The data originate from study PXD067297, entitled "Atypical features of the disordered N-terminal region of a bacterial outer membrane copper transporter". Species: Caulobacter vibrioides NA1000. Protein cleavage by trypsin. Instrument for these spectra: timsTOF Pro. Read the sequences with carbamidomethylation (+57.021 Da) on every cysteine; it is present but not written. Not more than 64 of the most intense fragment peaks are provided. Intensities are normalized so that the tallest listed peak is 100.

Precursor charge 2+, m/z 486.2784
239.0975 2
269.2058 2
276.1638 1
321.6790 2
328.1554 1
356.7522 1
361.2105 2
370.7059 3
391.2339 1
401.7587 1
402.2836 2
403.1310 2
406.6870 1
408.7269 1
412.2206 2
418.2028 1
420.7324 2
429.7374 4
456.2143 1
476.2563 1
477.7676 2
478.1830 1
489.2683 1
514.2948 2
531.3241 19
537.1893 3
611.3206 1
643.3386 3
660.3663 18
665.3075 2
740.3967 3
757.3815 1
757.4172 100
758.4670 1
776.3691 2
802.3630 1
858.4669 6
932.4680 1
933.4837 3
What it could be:
#1 ITPEEVKR - 0.99
Calculated mass: 970.5447 Da
Precursor error: -2.6 ppm
Matched intensity: 79%
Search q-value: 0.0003
Protein's organism: Caulobacter vibrioides
Specificity: one end was not made by the enzyme
Marked peaks: y5-H2O^2 (321.6790), y3 (402.2836), y7-H2O^2 (420.7324), y7^2 (429.7374), prec-NH3^2 (477.7676), y4-NH3 (514.2948), y4 (531.3241), y5-NH3 (643.3386), y5 (660.3663), y6-NH3 (740.3967), y6 (757.4172), y7 (858.4669)